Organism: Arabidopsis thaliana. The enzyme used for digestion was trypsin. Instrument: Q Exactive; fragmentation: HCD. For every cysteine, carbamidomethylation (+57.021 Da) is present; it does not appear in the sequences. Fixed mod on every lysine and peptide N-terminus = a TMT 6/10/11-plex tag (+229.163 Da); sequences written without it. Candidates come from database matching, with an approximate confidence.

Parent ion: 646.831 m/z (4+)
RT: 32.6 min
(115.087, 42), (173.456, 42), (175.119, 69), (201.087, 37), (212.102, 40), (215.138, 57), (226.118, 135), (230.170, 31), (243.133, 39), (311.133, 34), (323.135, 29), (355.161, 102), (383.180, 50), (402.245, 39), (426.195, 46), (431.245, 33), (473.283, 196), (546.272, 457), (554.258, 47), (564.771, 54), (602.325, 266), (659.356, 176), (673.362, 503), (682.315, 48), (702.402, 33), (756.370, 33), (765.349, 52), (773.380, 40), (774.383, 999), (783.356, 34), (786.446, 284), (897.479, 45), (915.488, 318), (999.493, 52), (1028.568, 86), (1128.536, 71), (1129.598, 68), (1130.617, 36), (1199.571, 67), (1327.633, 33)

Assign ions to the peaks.
175.119 y1, 402.245 y3, 473.283 y4, 602.325 y5, 673.362 y6, 786.446 y7, 915.488 y8, 1028.568 y9, 431.245 b2, 546.272 b3, 659.356 b4, 774.383 b5, 999.493 b7, 1128.536 b8, 1199.571 b9, 1327.633 b10, 897.479 y8-H2O, 756.370 b5-H2O, 201.087 internal EA, 215.138 internal TL, 226.118 internal PQ, 243.133 internal LE, 355.161 internal PQE, 426.195 internal PQEA, 554.258 internal PQEAQ, 682.315 internal PQEAQQ, 230.170 whole tag

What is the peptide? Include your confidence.
NSDIDPQEAQQTLEIAEANLR
Confidence in the match: 99%
Alternatives: -

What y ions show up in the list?
y1, y3, y4, y5, y6, y7, y8 and y9.

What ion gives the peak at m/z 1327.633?
The identity of the m/z 1327.633 peak is b10: the first 10 residues (NSDIDPQEAQ), charge 1+.

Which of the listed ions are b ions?
b2, b3, b4, b5, b7, b8, b9 and b10.